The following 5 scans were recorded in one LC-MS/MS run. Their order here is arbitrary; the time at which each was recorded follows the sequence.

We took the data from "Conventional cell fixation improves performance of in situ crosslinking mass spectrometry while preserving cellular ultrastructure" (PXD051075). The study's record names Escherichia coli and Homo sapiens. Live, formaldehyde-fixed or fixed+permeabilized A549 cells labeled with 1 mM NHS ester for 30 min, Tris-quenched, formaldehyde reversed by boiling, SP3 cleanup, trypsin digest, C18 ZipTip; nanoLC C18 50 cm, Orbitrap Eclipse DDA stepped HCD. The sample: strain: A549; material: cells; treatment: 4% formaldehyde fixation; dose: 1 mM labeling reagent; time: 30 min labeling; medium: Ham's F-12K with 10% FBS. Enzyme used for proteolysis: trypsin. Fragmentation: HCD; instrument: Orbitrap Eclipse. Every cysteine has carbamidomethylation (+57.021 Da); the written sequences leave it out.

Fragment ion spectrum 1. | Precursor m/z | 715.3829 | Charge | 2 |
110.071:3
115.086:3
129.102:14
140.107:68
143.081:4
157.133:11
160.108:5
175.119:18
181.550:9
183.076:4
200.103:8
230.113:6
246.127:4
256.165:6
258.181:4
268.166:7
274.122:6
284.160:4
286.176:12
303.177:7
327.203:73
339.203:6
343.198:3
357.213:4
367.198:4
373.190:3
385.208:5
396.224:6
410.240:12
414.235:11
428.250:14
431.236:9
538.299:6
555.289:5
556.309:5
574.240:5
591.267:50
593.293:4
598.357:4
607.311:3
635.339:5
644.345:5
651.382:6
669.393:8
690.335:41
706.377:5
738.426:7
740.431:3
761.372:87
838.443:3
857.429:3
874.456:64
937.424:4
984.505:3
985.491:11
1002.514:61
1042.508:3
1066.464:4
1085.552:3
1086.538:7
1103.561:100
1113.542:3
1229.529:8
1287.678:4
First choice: AAK[Propionyl]TQLAVCQQR
Estimated probability: 0.90
Identified fragments: 175.119 y(1)+, 303.177 y(2)+, 431.236 y(3)+, 591.267 y(4)+, 690.335 y(5)+, 761.372 y(6)+, 874.456 y(7)+, 1002.514 y(8)+, 1103.561 y(9)+, 1287.678 y(10)+, 644.345 y(10)++, 143.081 b(2)+, 327.203 b(3)+, 428.250 b(4)+, 556.309 b(5)+, 669.393 b(6)+, 740.431 b(7)+, 574.240 y(4)-NH3+, 857.429 y(7)-NH3+, 985.491 y(8)-NH3+, 1085.552 y(9)-H2O+, 1086.538 y(9)-NH3+, 635.339 y(10)-H2O++, 410.240 b(4)-H2O+, 538.299 b(5)-H2O+, 651.382 b(6)-H2O+, 555.289 b(10)-H2O++, 115.086 a(2)+, 706.377 precursor-H2O++, 230.113 int. TQ, 256.165 int. AK[Propionyl], 258.181 int. K[Propionyl]T-CO, 268.166 int. K[Propionyl]T-H2O, 286.176 int. K[Propionyl]T, 339.203 int. AK[Propionyl]T-H2O, 343.198 int. TQL, 357.213 int. AK[Propionyl]T, 396.224 int. K[Propionyl]TQ-H2O, 414.235 int. K[Propionyl]TQ
tR = 53.5 min

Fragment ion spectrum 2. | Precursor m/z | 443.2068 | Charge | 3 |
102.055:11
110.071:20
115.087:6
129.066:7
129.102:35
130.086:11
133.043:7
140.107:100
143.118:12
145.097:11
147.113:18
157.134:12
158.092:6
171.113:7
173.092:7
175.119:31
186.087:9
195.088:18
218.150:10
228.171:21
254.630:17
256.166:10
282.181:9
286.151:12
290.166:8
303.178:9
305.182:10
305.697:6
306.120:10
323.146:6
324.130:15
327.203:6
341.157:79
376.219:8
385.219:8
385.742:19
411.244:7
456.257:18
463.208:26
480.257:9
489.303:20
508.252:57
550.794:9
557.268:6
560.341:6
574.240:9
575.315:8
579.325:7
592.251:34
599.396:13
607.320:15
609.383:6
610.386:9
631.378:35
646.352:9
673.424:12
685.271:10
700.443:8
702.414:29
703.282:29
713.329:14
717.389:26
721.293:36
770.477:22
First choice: HGEK[Propionyl]VEECQR
Estimated probability: 0.90
Identified fragments: 175.119 y(1)+, 303.178 y(2)+, 463.208 y(3)+, 592.251 y(4)+, 721.293 y(5)+, 195.088 b(2)+, 324.130 b(3)+, 508.252 b(4)+, 254.630 b(4)++, 607.320 b(5)+, 158.092 y(1)-NH3+, 286.151 y(2)-NH3+, 574.240 y(4)-H2O+, 703.282 y(5)-H2O+, 306.120 b(3)-H2O+, 480.257 a(4)+, 579.325 a(5)+, 102.055 Imm-E, 110.071 Imm-H, 133.043 Imm-C(cam)
tR = 14.7 min

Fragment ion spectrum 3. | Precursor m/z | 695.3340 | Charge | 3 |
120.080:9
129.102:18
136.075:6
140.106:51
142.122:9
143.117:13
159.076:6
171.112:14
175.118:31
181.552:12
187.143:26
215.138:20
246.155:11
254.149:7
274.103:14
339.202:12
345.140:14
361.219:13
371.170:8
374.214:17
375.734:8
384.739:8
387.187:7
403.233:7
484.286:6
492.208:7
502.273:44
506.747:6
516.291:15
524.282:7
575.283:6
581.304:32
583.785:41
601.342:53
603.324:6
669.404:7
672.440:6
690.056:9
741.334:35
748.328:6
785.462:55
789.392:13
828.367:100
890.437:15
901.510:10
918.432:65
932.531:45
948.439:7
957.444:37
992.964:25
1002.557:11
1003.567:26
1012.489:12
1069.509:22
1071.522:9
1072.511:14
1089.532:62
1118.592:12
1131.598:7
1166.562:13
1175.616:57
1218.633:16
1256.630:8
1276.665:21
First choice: VAFERGEEPGK[Propionyl]SCGYSVR
Estimated probability: 0.90
Identified fragments: 175.118 y(1)+, 361.219 y(3)+, 524.282 y(4)+, 581.304 y(5)+, 741.334 y(6)+, 371.170 y(6)++, 828.367 y(7)+, 1012.489 y(8)+, 506.747 y(8)++, 1069.509 y(9)+, 1166.562 y(10)+, 583.785 y(10)++, 957.444 y(16)++, 992.964 y(17)++, 171.112 b(2)+, 603.324 b(5)+, 789.392 b(7)+, 918.432 b(8)+, 1072.511 b(10)+, 1256.630 b(11)+, 948.439 y(16)-H2O++, 143.117 a(2)+, 890.437 a(8)+, 339.202 int. PGK[Propionyl], 120.080 Imm-F, 136.075 Imm-Y
tR = 71.8 min

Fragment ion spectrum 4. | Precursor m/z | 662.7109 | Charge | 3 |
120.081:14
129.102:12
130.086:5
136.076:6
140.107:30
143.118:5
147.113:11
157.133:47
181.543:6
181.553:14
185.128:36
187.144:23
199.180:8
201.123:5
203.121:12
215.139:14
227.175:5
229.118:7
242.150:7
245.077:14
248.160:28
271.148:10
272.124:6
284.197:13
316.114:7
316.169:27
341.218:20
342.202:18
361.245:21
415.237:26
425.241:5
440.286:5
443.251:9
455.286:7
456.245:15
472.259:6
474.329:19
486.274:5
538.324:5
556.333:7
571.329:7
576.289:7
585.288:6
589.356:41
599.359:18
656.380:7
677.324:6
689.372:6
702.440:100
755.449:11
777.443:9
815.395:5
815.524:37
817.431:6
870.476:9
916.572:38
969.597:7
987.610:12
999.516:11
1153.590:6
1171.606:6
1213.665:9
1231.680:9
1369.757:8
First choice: AIMVK[Propionyl]GVDEATIIDILTK
Estimated probability: 0.90
Identified fragments: 147.113 y(1)+, 248.160 y(2)+, 361.245 y(3)+, 474.329 y(4)+, 589.356 y(5)+, 702.440 y(6)+, 815.524 y(7)+, 916.572 y(8)+, 987.610 y(9)+, 1231.680 y(11)+, 185.128 b(2)+, 316.169 b(3)+, 415.237 b(4)+, 599.359 b(5)+, 656.380 b(6)+, 755.449 b(7)+, 870.476 b(8)+, 999.516 b(9)+, 1171.606 b(11)+, 129.102 y(1)-H2O+, 130.086 y(1)-NH3+, 969.597 y(9)-H2O+, 1213.665 y(11)-H2O+, 1369.757 y(13)-H2O+, 777.443 y(14)-H2O++, 1153.590 b(11)-H2O+, 157.133 a(2)+, 187.144 int. TI-CO, 199.180 int. II-CO, 201.123 int. ID-CO, 215.139 int. TI, 227.175 int. II, 229.118 int. ID, 242.150 int. K[Propionyl]G, 245.077 int. DE, 272.124 int. GVD, 284.197 int. VK[Propionyl], 316.114 int. DEA, 341.218 int. VK[Propionyl]G, 342.202 int. IID, 440.286 int. VK[Propionyl]GV, 443.251 int. TIID, 455.286 int. IIDI, 456.245 int. K[Propionyl]GVD, 472.259 int. MVK[Propionyl]G
tR = 199.5 min

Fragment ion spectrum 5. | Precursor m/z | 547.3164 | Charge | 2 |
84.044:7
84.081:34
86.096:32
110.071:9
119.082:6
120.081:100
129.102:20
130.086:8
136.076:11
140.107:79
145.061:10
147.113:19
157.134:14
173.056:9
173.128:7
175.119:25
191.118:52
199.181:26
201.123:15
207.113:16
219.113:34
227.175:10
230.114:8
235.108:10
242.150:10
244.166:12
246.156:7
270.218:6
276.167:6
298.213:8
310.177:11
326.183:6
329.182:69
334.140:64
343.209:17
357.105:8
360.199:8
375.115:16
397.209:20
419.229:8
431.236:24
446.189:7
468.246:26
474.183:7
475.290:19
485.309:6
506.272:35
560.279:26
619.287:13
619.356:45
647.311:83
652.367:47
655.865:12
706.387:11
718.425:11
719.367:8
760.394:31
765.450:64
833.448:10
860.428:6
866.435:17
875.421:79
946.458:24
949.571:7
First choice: SGK[Propionyl]LK[Propionyl]ASYK
Estimated probability: 0.90
Identified fragments: 147.113 y(1)+, 310.177 y(2)+, 397.209 y(3)+, 468.246 y(4)+, 652.367 y(5)+, 765.450 y(6)+, 949.571 y(7)+, 475.290 y(7)++, 145.061 b(2)+, 329.182 b(3)+, 129.102 y(1)-H2O+, 130.086 y(1)-NH3+, 84.081 Imm-K-NH3, 86.096 Imm-L/I, 136.076 Imm-Y
tR = 52.7 min